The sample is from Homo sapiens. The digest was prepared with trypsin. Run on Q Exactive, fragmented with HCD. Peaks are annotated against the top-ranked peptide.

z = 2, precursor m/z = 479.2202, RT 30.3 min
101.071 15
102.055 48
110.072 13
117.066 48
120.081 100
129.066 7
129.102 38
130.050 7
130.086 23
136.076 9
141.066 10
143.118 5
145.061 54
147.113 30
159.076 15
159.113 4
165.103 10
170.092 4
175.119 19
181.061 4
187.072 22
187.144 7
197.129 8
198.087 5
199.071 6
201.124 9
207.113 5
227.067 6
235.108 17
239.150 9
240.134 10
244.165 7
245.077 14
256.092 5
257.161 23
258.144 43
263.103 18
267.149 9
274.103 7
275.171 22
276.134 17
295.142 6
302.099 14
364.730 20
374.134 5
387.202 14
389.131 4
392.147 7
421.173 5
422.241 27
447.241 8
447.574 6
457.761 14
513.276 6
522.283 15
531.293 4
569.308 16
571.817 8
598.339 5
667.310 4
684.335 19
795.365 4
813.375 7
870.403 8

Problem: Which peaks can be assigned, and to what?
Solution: y1 +K = 147.113, y2 +Q = 275.171, y3 +F = 422.241, y4 +F = 569.308, y5 +D = 684.335, y6 +E = 813.375, y7 +G = 870.403, b2 +SG = 145.061, b3 +E = 274.103, b4 +D = 389.131, y1-H2O = 129.102, y1-NH3 = 130.086, y2-H2O = 257.161, y2-NH3 = 258.144, y5-NH3 = 667.310, y6-H2O = 795.365, b3-H2O = 256.092, a2 = 117.066, int GE-CO = 159.076, int GE = 187.072, int ED-H2O = 227.067, int DF-CO = 235.108, int ED = 245.077, int DF = 263.103, int FF-CO = 267.149, int FQ = 276.134, int FF = 295.142, int GED = 302.099, int EDF-H2O = 374.134, int EDF = 392.147, imm(Q) = 101.071, imm(E) = 102.055, imm(F) = 120.081

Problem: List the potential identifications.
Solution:
  SGEDFFQK | 0.99

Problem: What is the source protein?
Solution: Protein bicaudal C homolog 1 (BICC1, Q9H694), residues 72 to 79.

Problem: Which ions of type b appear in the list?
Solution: b2, b3 and b4.

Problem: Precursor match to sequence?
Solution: +2.0 ppm, based on a calculated m/z of 479.2193.

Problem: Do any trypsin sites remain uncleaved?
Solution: None.